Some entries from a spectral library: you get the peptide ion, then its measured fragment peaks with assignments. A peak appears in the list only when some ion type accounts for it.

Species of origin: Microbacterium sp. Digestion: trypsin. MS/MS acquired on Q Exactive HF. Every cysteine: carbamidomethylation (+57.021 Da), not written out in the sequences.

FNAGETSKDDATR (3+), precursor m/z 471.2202
120.081[999] = F immonium
158.093[37] = y1-NH3
262.119[104] = b2
347.205[36] = y3
462.230[51] = y4
575.772[94] = y11++
577.259[104] = y5
632.798[40] = y12++
792.385[44] = y7
893.426[58] = y8
P(correct): 99%